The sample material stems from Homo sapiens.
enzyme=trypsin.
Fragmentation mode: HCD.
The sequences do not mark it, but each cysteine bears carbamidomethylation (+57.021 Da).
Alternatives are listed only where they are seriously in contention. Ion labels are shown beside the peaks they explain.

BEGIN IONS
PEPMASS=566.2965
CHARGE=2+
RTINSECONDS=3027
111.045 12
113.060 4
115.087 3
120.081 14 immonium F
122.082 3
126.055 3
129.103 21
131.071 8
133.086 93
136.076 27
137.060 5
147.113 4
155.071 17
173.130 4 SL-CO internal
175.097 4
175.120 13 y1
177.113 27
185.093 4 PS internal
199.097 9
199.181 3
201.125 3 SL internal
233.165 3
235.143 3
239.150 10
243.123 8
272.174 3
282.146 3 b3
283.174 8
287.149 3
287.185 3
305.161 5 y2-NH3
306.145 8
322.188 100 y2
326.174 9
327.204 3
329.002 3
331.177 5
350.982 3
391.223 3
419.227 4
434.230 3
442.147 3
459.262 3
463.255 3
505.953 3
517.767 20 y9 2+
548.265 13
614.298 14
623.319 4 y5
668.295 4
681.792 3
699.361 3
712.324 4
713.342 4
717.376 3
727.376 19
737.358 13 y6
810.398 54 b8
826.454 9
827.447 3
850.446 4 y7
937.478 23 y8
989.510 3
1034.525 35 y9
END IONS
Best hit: PPSLNSVDFR
Assignment confidence: high
Formula: C50H78N14O16; Precursor error: +5.7 ppm; Matched intensity: 42%; Cleavages seen: 7 of 9; Source protein: mRNA-capping enzyme (RNGTT, O60942); Protein positions: 461-470; Order not shown by the fragments: S6-D8